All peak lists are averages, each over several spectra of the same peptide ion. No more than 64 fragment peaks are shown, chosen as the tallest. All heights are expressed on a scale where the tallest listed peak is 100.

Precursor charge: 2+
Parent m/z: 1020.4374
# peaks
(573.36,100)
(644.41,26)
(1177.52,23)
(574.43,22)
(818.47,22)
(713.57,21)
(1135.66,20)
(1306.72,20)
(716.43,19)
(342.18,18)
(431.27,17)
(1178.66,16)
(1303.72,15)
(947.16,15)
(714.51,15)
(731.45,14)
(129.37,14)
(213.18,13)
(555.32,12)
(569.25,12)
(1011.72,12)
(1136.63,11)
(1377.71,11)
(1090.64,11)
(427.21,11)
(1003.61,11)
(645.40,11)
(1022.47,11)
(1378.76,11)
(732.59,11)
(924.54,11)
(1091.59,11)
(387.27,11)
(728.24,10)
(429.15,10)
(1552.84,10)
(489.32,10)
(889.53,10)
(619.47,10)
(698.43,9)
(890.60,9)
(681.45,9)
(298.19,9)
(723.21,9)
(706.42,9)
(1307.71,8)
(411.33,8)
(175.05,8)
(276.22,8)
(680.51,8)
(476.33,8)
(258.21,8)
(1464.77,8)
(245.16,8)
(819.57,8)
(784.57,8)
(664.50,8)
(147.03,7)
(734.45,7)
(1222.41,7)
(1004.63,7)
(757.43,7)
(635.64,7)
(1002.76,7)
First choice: FPDESSAESSNASSAPAEEK
P(correct): 99%
Other candidates: none
Modifications: none
Molecular formula: C83H126N22O38
Backbone bonds with an ion: 17 of 19
Labelled peaks: y1 147.03, b2 245.16, y2-H2O 258.21, y2 276.22, b3-H2O 342.18, y3-H2O 387.27, y4 476.33, b4 489.32, y5-H2O 555.32, y5 573.36, y5 M+1 574.43, y6 644.41, y14-H2O++ 680.51, a7 706.42, b7-H2O 716.43, y7 731.45, b7 734.45, y8 818.47, y8 M+1 819.57, y9 889.53, y19++ 947.16, y10 1003.61, y10 M+1 1004.63, precursor-H2O++ 1011.72, y11 1090.64, y12 1177.52, y12 M+1 1178.66, b12 1222.41, y13 1306.72, y13 M+1 1307.71, y14 1377.71, y14 M+1 1378.76, y15 1464.77

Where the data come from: The analysed material came from Zea mays. Fragmentation | HCD. Fragments were measured at unit resolution, so match them within 0.5 m/z.